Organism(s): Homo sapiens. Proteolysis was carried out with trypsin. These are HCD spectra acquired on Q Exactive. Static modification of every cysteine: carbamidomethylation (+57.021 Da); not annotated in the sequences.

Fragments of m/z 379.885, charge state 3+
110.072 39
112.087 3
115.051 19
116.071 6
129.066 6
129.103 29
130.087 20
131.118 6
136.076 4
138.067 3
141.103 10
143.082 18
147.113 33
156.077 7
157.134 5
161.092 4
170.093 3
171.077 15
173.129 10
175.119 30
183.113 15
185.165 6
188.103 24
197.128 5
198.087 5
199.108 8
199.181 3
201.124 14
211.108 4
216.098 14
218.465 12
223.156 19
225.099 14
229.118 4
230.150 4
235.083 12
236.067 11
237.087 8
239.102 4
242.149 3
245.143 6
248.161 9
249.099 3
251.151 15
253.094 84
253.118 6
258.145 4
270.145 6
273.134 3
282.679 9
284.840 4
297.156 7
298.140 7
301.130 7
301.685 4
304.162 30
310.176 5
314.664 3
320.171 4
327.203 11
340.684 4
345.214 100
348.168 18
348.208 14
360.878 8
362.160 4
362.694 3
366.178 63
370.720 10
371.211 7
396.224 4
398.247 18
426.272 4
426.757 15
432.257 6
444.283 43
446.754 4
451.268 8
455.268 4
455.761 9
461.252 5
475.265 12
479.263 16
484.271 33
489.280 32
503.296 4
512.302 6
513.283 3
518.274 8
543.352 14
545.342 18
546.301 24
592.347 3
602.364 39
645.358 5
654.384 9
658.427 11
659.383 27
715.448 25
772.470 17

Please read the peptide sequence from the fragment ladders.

The precursor appears at m/z 379.885 with charge 3+; its neutral mass is 1136.633 Da.

y-ion ladder, read starting at the C-terminus, from H2O plus a proton (19.018):
y1 175.119: +156.101 = R
y2 304.162: +129.043 = E
y? 546.301: +242.139 = perhaps E + L/I, or K + N (order unknown)
y? 659.383: +113.082 = L/I
y? 772.470: +113.087 = L/I
Beyond the last y ion, up to the whole peptide (MH+): 365.17 = a gap (residues unknown)

b-ion series, N-terminus onward, starting at 1.007 (a proton):
b2 229.118: +228.111 = perhaps D + L/I, or E + V, or M + P (order unknown)
b3 366.178: +137.060 = H
b4 479.263: +113.085 = L/I
b5 592.347: +113.084 = L/I
Last b -> MH+ - H2O (whole peptide): 527.28 = a gap (residues unknown)

Together the steps give [228.111 Da]HLL[242.139 Da]ER, with each open stretch written as its mass. I and L are not distinguished.

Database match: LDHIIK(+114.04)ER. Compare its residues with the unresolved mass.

LD weighs 228.111, for the gap of 228.111.
K(+114.04) weighs 242.138, for the gap of 242.139.
Whole peptide: calculated 1136.630 Da, measured 1136.633.

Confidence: 0.99
Peak annotations: y1 at 175.12, y2 at 304.16, y3 at 546.30, y4 at 659.38, y5 at 772.47, y6 2+ at 455.27, b2 at 229.12, b3 at 366.18, b4 at 479.26, b5 at 592.35, y6-NH3 2+ at 446.75, b2-H2O at 211.11, b3-H2O at 348.17, b4-H2O at 461.25, a2 at 201.12, a4 at 451.27, imm(H) at 110.07, imm(R-NH3) at 112.09